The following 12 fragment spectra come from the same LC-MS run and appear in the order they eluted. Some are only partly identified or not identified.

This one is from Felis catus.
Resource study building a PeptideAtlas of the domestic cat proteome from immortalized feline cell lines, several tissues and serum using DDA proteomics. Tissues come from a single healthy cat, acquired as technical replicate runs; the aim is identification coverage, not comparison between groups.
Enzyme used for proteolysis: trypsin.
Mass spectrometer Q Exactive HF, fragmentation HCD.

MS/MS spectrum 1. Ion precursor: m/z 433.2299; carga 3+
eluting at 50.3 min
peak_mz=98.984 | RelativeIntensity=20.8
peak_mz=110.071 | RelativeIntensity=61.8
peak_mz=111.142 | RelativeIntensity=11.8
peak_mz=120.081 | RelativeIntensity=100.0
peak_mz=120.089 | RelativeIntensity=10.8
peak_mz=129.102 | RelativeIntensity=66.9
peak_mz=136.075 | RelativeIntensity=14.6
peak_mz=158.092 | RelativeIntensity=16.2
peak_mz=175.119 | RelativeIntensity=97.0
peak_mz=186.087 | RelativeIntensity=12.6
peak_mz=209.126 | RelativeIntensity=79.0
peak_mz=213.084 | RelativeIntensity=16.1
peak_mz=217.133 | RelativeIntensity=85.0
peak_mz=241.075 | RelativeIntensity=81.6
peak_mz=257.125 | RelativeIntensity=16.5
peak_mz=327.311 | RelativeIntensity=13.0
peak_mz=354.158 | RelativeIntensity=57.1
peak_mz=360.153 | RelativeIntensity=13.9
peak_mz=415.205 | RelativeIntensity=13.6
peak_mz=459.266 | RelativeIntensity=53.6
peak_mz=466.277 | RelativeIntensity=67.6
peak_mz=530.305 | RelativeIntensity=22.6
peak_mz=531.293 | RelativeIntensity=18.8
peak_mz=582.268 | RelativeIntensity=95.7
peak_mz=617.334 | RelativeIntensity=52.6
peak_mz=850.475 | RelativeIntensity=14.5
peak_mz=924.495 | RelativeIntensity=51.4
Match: HCILDVSANAVR [confident]
Modified residues: none | Monoisotopic mass: 1296.6609 Da | Explained intensity: 49% | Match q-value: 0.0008
Matched peaks: y(1) at 175.119 | y(4) at 459.266 | y(5) at 530.305 | y(6) at 617.334 | b(2) at 241.075 | b(3) at 354.158 | b(5) at 582.268 | y(1)-NH3 at 158.092 | int(AN) at 186.087 | int(ANA) at 257.125 | Imm-H at 110.071

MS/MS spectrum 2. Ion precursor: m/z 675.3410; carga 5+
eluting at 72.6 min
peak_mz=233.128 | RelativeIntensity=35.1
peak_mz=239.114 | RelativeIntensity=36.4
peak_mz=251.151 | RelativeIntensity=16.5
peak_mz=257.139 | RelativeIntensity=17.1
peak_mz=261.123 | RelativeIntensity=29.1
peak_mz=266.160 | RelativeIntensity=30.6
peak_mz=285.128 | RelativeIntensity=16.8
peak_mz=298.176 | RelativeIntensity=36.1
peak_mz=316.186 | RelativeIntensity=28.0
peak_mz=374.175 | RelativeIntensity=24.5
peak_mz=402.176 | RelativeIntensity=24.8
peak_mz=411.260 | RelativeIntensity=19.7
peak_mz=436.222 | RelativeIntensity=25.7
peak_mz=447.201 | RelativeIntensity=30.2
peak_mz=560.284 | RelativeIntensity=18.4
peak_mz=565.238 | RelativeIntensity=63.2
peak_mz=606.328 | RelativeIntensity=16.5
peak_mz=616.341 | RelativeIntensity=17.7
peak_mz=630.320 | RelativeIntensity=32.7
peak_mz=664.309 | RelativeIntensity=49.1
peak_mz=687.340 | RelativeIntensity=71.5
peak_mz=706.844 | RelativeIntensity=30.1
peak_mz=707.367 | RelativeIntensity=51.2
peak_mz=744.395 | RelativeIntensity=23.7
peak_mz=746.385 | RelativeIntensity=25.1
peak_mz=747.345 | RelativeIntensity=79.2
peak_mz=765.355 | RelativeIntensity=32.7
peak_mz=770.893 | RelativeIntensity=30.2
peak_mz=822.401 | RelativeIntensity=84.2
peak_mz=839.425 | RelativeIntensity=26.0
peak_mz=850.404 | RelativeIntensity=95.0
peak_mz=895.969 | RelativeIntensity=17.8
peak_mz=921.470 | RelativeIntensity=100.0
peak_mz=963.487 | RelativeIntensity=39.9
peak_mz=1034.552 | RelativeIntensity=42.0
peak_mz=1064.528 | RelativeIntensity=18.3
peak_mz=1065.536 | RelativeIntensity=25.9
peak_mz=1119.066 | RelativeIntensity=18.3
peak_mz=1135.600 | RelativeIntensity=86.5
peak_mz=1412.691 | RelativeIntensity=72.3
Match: HTYYVTVEAAPYWLHKPQSHLYGPGETAR at M+1 [confident]
Modified residues: none | Monoisotopic mass: 3370.6523 Da | Explained intensity: 59% | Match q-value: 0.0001 | From protein: L1 cell adhesion molecule (L1CAM, A0ABI7VRW1)
Matched peaks: y(6) at 630.320 | y(7) at 687.340 | y(8) at 850.404 | y(9) at 963.487 | y(13) at 1412.691 | y(13)++ at 706.844 | y(14)++ at 770.893 | y(15)++ at 839.425 | y(16)++ at 895.969 | y(19)++ at 1119.066 | y(19)+++ at 746.385 | b(2) at 239.114 | b(3) at 402.176 | b(4) at 565.238 | b(5) at 664.309 | b(6) at 765.355 | b(6)-H2O at 747.345 | int(PY-CO) at 233.128 | int(LH) at 251.151 | int(PY) at 261.123 | int(HK) at 266.160 | int(PYW) at 447.201 | int(PYWL) at 560.284

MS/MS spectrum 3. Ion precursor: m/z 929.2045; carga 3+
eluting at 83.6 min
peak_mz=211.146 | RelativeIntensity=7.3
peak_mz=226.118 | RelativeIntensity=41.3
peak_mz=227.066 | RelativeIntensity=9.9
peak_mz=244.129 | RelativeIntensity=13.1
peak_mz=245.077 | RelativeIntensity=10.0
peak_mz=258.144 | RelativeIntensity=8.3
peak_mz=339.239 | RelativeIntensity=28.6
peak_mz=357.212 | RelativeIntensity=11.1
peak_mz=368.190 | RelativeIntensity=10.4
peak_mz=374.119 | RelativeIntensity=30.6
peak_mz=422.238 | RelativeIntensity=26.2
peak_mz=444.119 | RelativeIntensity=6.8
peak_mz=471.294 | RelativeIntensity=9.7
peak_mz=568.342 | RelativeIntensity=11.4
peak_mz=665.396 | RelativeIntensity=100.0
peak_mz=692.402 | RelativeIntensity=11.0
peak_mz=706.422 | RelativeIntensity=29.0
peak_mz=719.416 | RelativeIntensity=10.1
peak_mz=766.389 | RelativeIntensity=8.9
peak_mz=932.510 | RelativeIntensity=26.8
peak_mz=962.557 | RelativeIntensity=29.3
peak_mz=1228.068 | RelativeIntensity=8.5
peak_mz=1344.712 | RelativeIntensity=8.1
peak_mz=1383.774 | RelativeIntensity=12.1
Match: GSVLLPEPLKPQAAPPVQPSLPPPVQK at M+1 [fairly confident]
Modified residues: none | Monoisotopic mass: 2783.5949 Da | Explained intensity: 68% | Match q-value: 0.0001 | From protein: phosphoinositide 5-phosphatase (SYNJ1, A0ABI7XMD3)
Matched peaks: y(4) at 471.294 | y(5) at 568.342 | y(6) at 665.396 | y(9) at 962.557 | y(13)++ at 692.402 | b(3) at 244.129 | b(4) at 357.212 | y(2)-NH3 at 258.144 | y(14)-NH3++ at 719.416 | b(3)-H2O at 226.118 | int(LP) at 211.146 | int(PLK) at 339.239 | int(PQAA) at 368.190 | int(PPVQ) at 422.238

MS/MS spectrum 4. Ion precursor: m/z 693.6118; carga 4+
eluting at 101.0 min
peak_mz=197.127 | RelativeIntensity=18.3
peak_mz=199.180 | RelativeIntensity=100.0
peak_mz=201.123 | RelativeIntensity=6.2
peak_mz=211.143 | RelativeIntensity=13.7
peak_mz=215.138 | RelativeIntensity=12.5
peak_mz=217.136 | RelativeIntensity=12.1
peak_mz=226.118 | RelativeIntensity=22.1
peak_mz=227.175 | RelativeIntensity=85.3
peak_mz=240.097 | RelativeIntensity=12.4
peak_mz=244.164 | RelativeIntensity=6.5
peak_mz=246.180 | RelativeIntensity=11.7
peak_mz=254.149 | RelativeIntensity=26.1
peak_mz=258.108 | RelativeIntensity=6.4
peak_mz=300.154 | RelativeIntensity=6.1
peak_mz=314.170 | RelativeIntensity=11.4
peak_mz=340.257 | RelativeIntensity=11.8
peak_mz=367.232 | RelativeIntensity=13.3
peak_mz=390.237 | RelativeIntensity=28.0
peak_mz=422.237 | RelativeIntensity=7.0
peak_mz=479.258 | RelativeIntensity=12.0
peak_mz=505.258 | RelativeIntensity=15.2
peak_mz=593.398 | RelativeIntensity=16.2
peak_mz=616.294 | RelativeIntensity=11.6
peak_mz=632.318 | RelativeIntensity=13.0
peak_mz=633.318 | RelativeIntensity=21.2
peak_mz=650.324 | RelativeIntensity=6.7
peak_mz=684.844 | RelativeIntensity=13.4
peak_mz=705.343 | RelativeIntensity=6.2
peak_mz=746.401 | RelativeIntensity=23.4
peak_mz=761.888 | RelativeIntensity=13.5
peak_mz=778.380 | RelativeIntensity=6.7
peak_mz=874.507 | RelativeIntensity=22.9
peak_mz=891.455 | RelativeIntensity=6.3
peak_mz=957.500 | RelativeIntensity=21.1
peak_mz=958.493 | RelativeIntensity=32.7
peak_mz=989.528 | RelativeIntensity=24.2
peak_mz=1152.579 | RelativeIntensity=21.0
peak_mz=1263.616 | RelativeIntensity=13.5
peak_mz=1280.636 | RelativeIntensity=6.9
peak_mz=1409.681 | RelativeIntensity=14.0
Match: LILPVGPAGGNQMLEQYDKLQDGSVK at M+1 [leaning]; LILPVGPAGGN(+0.98)QMLEQYDKLQDGSVK [doubtful]; LILPVGPAGGNQ(+0.98)MLEQYDKLQDGSVK [doubtful]
From protein: Protein-L-isoaspartate(D-aspartate) O-methyltransferase (PCMT1, A0ABI7XJ35)
Matched peaks (first sequence): y(2) at 246.180 | y(4) at 390.237 | y(5) at 505.258 | y(6) at 633.318 | y(7) at 746.401 | y(8) at 874.507 | y(9) at 989.528 | y(10) at 1152.579 | y(11) at 1280.636 | y(12) at 1409.681 | y(12)++ at 705.343 | y(13)++ at 761.888 | b(2) at 227.175 | b(3) at 340.257 | b(6) at 593.398 | y(6)-NH3 at 616.294 | y(11)-NH3 at 1263.616 | y(11)-NH3++ at 632.318 | a(2) at 199.180 | int(PV) at 197.127 | int(LP) at 211.143 | int(GPA) at 226.118 | int(EQ-H2O) at 240.097 | int(PVG) at 254.149 | int(EQ) at 258.108 | int(LPVG) at 367.232 | int(PVGPA) at 422.237 | int(PVGPAG) at 479.258

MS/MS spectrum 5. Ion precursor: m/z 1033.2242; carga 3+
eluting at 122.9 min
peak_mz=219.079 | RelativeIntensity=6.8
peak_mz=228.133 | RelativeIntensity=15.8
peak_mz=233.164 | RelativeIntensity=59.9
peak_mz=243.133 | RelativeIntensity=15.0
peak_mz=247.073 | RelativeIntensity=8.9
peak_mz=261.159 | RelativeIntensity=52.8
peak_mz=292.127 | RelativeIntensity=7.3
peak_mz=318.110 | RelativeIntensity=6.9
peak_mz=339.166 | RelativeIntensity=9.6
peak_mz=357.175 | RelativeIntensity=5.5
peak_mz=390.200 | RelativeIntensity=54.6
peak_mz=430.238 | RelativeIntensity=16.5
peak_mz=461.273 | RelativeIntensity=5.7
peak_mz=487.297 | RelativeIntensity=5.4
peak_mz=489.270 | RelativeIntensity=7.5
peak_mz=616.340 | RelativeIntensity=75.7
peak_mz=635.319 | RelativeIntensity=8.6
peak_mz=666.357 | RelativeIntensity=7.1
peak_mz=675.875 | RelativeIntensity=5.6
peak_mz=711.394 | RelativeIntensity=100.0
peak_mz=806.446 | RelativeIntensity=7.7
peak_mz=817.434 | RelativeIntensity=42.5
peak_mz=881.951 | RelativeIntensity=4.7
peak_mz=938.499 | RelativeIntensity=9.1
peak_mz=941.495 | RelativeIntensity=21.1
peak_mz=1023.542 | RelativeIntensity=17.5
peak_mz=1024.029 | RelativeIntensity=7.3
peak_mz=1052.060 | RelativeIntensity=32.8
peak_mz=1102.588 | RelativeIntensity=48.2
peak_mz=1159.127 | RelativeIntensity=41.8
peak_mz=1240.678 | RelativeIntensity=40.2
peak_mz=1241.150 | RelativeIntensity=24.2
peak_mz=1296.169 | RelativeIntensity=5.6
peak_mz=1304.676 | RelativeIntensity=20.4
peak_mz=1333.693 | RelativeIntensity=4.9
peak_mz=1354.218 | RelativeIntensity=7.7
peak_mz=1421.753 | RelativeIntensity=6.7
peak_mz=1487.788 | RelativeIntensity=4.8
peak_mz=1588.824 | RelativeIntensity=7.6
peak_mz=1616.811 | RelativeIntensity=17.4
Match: FLEVQYLTGGLIEPDAPGRVPLDEALQR at M+1 [confident]
Modified residues: none | Monoisotopic mass: 3095.6291 Da | Explained intensity: 82% | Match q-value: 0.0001 | From protein: Plectin (PYGM, A0ABI7VTX6)
Matched peaks: y(4) at 487.297 | y(5) at 616.340 | y(8) at 941.495 | y(12)++ at 675.875 | y(13)++ at 711.394 | y(15)++ at 817.434 | y(16)++ at 881.951 | y(17)++ at 938.499 | y(19)++ at 1023.542 | y(20)++ at 1052.060 | y(21)++ at 1102.588 | y(22)++ at 1159.127 | y(24)++ at 1304.676 | y(25)++ at 1354.218 | b(2) at 261.159 | b(3) at 390.200 | b(4) at 489.270 | b(23)++ at 1241.150 | y(24)-NH3++ at 1296.169 | a(2) at 233.164 | a(4) at 461.273 | int(VQ) at 228.133 | int(LE) at 243.133 | int(QY) at 292.127 | int(EVQ-H2O) at 339.166 | int(EVQ) at 357.175

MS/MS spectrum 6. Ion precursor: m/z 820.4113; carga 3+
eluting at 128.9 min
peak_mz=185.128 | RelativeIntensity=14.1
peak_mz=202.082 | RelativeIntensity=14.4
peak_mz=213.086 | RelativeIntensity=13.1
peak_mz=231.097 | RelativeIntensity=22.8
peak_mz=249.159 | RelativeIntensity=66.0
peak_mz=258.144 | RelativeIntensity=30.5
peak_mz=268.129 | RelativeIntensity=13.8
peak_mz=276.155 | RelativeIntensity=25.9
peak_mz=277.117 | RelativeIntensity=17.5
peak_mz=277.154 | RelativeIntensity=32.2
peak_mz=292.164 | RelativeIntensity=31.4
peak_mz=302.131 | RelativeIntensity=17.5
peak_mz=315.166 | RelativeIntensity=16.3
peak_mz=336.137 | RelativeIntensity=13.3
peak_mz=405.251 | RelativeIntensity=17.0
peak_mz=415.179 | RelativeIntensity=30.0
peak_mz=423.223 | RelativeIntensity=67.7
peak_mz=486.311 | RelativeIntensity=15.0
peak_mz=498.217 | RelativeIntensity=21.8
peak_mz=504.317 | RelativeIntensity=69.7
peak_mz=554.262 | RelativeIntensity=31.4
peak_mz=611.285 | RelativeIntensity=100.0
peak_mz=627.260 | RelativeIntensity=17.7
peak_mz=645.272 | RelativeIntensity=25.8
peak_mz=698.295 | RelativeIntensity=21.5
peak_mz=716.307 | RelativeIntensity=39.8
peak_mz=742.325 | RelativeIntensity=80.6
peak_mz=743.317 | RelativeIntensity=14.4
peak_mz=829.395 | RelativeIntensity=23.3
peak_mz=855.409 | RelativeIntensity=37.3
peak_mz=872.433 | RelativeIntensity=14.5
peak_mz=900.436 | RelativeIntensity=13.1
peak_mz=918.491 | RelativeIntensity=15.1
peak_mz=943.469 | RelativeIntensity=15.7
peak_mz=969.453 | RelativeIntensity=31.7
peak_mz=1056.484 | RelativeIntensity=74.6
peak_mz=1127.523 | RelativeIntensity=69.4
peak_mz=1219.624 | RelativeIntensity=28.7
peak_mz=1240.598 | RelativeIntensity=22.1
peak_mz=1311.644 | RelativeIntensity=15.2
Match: AEPM(+15.99)QWASLELPATKKQEEQ(+0.98)K [tentative]
Matched peaks: y(2) at 276.155 | y(7) at 918.491 | y(2)-H2O at 258.144 | y(5)-NH3 at 645.272

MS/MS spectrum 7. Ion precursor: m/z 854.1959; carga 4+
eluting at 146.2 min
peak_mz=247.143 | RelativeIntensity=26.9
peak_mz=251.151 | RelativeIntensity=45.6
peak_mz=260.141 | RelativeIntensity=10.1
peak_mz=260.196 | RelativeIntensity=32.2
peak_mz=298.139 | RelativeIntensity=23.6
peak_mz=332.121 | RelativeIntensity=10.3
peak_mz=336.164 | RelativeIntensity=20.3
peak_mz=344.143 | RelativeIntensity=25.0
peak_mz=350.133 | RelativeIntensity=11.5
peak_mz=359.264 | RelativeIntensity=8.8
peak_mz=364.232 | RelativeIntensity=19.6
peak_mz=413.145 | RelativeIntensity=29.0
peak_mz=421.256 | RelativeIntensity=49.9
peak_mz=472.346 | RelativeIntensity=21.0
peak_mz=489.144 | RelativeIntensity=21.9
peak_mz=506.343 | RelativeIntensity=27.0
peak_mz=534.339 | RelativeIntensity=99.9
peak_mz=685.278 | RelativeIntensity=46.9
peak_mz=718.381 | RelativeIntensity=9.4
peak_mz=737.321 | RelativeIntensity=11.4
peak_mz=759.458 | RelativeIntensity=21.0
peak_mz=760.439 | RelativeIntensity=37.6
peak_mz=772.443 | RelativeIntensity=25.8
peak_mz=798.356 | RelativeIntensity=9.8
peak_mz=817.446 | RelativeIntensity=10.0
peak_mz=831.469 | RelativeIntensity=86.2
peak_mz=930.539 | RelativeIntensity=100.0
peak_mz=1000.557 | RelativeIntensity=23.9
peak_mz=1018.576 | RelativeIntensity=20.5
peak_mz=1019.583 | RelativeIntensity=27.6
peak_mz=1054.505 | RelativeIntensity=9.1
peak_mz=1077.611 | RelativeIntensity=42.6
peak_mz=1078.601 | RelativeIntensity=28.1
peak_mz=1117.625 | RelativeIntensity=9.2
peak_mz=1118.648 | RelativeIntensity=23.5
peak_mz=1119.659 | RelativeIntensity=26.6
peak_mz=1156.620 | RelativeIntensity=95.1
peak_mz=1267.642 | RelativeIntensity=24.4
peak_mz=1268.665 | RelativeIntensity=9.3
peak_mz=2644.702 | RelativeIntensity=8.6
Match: LHLGIPEAVFVEDVDSFMKQPGNETADIVLK at M+2 [leaning]; LHLGIPEAVFVEDVDSFMKQ(+0.98)PGNETADIVLK at M+1 [doubtful]
Deamidation and a 13C precursor both add about 1 Da.
From protein: Prefoldin subunit 3 (VBP1, A0ABI7VUC2)
Matched peaks (first sequence): y(2) at 260.196 | y(3) at 359.264 | y(4) at 472.346 | y(7) at 759.458 | y(11) at 1156.620 | b(2) at 251.151 | b(3) at 364.232 | b(4) at 421.256 | b(5) at 534.339 | b(7) at 760.439 | b(8) at 831.469 | b(9) at 930.539 | b(10) at 1077.611 | y(12)-NH3 at 1267.642 | a(5) at 506.343 | int(VF) at 247.143 | int(MK) at 260.141 | int(PEA) at 298.139 | int(DSF-H2O) at 332.121 | int(VED) at 344.143 | int(DSF) at 350.133

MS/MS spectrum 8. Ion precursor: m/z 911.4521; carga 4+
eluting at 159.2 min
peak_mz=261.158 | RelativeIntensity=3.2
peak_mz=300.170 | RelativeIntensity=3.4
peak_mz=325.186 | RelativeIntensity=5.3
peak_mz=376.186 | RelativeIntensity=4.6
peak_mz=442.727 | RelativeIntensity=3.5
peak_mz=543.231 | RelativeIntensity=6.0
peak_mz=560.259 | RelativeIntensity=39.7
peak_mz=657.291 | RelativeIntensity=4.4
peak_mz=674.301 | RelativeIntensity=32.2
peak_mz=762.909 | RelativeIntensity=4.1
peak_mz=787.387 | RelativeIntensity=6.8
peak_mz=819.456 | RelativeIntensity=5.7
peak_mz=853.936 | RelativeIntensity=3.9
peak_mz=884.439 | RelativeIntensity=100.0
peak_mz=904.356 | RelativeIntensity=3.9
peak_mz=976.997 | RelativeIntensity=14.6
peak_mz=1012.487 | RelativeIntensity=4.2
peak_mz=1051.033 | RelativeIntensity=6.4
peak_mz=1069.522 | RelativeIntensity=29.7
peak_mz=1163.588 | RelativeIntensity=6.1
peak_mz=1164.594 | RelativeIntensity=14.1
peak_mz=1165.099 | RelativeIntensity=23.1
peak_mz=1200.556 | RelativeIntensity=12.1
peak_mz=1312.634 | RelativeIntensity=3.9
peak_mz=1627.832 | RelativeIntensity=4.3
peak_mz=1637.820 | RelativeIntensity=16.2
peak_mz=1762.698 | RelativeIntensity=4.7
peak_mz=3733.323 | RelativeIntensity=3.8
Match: IN(+0.98)GTQIC(+57.02)PNNLVAFHDFSSDLENVPHLRYLR at M+2 [doubtful]; INGTQIC(+57.02)PNNLVAFHDFSSDLENVPHLRYLR at M+3 [doubtful]; INGTQIC(+57.02)PNN(+0.98)LVAFHDFSSDLENVPHLRYLR at M+2 [doubtful]; INGTQIC(+57.02)PN(+0.98)NLVAFHDFSSDLENVPHLRYLR at M+2 [doubtful]
Deamidation and a 13C precursor both add about 1 Da.
Matched peaks (first sequence): y(12)++ at 762.909 | y(27)++ at 1627.832

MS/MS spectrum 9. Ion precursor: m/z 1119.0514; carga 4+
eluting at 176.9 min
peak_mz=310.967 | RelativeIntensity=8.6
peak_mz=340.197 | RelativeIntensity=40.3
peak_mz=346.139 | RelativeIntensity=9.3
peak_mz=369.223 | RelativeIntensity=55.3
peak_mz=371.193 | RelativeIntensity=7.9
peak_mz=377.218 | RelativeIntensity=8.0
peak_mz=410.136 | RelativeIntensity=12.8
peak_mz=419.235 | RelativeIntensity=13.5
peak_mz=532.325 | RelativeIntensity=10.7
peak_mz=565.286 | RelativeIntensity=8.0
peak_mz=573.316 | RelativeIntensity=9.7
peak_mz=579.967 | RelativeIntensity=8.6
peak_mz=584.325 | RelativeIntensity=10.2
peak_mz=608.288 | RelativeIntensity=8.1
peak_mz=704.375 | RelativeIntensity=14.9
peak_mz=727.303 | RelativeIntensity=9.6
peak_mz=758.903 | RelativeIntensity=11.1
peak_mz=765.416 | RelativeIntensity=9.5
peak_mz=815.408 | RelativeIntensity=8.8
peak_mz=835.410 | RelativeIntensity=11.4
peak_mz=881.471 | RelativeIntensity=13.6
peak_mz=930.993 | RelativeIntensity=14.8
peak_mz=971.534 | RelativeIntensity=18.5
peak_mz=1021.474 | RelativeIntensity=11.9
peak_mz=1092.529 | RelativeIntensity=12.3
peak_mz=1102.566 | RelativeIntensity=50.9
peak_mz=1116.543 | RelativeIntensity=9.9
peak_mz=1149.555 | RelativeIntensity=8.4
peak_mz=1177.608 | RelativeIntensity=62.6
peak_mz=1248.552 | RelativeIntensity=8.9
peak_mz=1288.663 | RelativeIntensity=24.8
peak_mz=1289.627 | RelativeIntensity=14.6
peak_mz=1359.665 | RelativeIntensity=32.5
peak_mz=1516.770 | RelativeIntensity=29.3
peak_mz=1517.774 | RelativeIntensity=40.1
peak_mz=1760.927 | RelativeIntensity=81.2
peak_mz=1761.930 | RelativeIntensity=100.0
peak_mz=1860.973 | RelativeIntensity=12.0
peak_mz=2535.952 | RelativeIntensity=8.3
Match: GPIPAHLLGDMWAQSWDNLYDMVVPFPN(+0.98)KPSLDVTSTMVK at M+2 [fairly confident]
Modified residues: deamidation on N28 | Monoisotopic mass: 4470.1738 Da | Explained intensity: 52% | From protein: Angiotensin-converting enzyme (ACE, A0ABI7Z7Y4)
Matched peaks: y(3) at 377.218 | y(7) at 765.416 | y(11) at 1177.608 | y(14) at 1517.774 | y(16) at 1761.930 | y(16)++ at 881.471 | y(17) at 1860.973 | y(17)++ at 930.993 | b(6) at 573.316 | b(10) at 971.534 | b(11) at 1102.566 | b(12) at 1288.663 | b(13) at 1359.665 | y(23)-H2O++ at 1289.627 | int(YDM) at 410.136 | int(PAHLL) at 532.325

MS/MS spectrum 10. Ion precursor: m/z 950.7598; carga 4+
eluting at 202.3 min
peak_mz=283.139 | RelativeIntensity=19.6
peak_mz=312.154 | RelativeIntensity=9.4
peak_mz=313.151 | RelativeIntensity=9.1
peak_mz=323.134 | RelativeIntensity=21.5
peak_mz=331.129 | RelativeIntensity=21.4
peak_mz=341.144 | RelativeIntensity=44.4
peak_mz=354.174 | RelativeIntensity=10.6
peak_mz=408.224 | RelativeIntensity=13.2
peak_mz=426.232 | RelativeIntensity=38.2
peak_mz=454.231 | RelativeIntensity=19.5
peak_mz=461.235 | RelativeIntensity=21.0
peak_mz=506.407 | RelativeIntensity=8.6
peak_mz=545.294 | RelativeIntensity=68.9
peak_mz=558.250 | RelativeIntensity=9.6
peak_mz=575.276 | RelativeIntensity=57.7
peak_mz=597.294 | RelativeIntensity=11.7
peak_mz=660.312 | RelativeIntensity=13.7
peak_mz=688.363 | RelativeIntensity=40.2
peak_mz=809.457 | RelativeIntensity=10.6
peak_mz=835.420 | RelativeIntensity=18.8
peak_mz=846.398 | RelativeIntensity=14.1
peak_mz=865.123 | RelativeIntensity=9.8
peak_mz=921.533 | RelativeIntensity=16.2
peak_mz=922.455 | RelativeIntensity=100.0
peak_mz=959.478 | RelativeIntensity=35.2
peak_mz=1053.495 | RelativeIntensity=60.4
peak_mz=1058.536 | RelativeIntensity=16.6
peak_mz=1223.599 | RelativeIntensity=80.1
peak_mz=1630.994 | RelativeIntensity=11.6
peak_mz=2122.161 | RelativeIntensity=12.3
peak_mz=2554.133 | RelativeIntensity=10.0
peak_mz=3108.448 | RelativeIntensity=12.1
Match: ENPLPGQASGVLVLDRPLLIETYVGLMSFINNEAK at M+2 [fairly confident]
Modified residues: none | Monoisotopic mass: 3797.0073 Da | Explained intensity: 65% | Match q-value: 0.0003
Matched peaks: y(4) at 461.235 | y(5) at 575.276 | y(6) at 688.363 | y(7) at 835.420 | y(8) at 922.455 | y(9) at 1053.495 | y(11) at 1223.599 | b(3) at 341.144 | b(4) at 454.231 | y(5)-NH3 at 558.250 | b(3)-H2O at 323.134 | a(3) at 313.151 | a(4) at 426.232 | int(PGQ) at 283.139 | int(PGQA) at 354.174

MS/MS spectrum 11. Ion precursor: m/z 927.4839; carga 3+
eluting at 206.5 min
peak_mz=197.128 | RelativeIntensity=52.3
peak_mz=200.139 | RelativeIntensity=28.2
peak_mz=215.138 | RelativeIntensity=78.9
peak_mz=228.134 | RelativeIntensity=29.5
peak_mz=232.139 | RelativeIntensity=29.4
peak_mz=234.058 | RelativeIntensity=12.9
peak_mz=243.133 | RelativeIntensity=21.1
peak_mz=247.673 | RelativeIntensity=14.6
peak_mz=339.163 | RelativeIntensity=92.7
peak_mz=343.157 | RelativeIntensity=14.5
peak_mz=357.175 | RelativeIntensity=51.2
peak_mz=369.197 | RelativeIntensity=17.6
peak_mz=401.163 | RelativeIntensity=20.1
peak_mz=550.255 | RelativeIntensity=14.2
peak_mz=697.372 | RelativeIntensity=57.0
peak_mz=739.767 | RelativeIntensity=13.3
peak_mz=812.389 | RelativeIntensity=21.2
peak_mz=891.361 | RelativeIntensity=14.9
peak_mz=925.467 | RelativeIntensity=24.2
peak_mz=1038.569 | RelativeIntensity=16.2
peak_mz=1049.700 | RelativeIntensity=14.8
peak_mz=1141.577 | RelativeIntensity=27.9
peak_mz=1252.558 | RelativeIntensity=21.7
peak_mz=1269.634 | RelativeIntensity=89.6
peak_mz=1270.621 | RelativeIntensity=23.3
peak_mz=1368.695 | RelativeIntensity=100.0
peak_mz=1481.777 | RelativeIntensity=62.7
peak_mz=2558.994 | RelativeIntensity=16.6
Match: ENVIMTQILPC(+57.02)IKELVSDAN(+0.98)QHVK [tentative]; ENVIMTQILPC(+57.02)IKELVSDANQ(+0.98)HVK [doubtful]
The peaks do not settle the modification site.
Matched peaks (first sequence): y(12) at 1368.695 | y(13) at 1481.777 | b(3) at 343.157

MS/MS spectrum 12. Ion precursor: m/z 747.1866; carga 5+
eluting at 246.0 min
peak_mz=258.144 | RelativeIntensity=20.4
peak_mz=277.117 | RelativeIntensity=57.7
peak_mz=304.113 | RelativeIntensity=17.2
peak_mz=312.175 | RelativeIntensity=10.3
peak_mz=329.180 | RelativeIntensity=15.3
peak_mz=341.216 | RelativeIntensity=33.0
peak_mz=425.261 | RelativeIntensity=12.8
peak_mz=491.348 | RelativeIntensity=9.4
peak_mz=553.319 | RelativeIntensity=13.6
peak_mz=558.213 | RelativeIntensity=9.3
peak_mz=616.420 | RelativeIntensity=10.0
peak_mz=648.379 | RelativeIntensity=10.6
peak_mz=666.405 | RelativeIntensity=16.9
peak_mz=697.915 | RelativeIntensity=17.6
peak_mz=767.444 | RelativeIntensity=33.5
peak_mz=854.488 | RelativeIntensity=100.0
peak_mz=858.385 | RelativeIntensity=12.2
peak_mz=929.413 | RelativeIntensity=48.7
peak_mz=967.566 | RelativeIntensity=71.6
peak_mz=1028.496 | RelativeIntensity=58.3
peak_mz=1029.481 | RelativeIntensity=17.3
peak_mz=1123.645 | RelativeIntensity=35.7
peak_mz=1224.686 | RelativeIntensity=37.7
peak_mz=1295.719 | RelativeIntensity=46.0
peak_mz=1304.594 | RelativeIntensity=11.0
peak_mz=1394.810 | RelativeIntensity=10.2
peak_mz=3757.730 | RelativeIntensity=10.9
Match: DLQEDKEAVFEVSDTMSAVLQVATGVISTLQIHR at M+2 [fairly confident]
Modified residues: none | Monoisotopic mass: 3728.8931 Da | Explained intensity: 92% | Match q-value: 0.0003 | From protein: Argininosuccinate lyase (ASL, A0ABI7XXS6)
Matched peaks: y(2) at 312.175 | y(3) at 425.261 | y(4) at 553.319 | y(5) at 666.405 | y(6) at 767.444 | y(7) at 854.488 | y(8) at 967.566 | y(10) at 1123.645 | y(11) at 1224.686 | y(12) at 1295.719 | y(12)++ at 648.379 | y(13) at 1394.810 | y(13)++ at 697.915 | b(7) at 858.385 | b(8) at 929.413 | b(9) at 1028.496 | b(11) at 1304.594 | a(3) at 329.180 | int(KE) at 258.144 | int(FE) at 277.117 | int(SDT) at 304.113 | int(VLQ) at 341.216